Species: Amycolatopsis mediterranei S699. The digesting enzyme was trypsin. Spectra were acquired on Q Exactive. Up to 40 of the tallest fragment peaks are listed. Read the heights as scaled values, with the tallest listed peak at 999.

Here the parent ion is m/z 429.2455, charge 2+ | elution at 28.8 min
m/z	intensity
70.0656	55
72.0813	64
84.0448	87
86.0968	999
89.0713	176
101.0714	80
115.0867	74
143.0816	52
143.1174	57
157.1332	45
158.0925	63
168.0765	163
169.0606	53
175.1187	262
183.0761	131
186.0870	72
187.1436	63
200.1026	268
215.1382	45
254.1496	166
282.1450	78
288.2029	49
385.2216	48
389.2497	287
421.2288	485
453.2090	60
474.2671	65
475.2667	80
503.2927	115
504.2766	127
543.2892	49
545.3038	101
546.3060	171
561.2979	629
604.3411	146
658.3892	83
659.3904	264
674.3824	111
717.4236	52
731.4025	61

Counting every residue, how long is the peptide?
Residue count: 8.

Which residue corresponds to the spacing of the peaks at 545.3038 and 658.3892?
A residue mass of 113.0841, that of leucine or isoleucine (L/I), matches the observed gap of 113.0854.

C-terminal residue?
R, arginine.

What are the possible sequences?
AQLAGIER (confidence 98%)

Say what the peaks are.
84.0448 is E-H2O immonium | 86.0968 is L/I immonium | 101.0714 is Q immonium | 158.0925 is y(1)-NH3+ | 175.1187 is y(1)+ | 183.0761 is b(2)-NH3+ | 200.1026 is b(2)+ | 474.2671 is y(4)+ | 545.3038 is y(5)+ | 658.3892 is y(6)+
Likely also present: QGIGDTIR/2 at m/z 430.23, with 186.0870 is b(2)+ | 288.2029 is y(2)+ | 389.2497 is y(3)+ | 504.2766 is y(4)+ | 561.2979 is y(5)+ | 674.3824 is y(6)+ | 731.4025 is y(7)+